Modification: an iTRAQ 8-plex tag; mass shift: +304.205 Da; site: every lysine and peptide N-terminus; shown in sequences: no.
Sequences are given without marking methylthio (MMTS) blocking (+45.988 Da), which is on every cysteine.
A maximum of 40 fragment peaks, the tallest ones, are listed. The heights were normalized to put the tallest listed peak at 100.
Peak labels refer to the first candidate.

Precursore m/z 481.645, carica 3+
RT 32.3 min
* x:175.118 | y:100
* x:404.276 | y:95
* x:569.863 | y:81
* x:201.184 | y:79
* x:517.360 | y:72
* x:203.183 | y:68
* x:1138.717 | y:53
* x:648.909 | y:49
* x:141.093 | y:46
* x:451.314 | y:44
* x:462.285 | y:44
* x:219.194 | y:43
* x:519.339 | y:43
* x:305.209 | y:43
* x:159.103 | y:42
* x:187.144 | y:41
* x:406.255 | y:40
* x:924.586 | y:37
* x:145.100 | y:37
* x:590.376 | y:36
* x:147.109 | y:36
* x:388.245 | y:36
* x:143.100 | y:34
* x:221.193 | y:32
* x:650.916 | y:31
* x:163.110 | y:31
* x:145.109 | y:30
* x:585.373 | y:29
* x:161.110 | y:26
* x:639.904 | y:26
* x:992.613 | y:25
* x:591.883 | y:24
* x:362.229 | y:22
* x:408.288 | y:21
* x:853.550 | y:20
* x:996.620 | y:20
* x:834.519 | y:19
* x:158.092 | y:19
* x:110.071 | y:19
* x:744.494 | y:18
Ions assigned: y1+ 175.12; y4+ 853.55; y5+ 924.59; b1+ 406.26; b2+ 519.34; b3+ 590.38; b5++ 585.37; y1-NH3+ 158.09; tag ion 305.21
Candidate: TIAFKVR
P(correct): 99%
Chemical formula: C53[13C]14H115N17[15N]2O15 | Intensity explained: 23% | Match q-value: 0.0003 | Measured neutral mass: 1441.913 Da | Order taken from the database: F4-K5

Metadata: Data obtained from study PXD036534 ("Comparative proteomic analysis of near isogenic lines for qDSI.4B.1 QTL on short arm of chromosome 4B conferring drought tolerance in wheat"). The material is from Triticum aestivum. Recorded for this sample: strain: near-isogenic line pair qDSI.4B.1-8; material: flag leaf; time: 7 days after anthesis; fraction: 8. Protease: trypsin. Spectra were acquired on Q Exactive HF.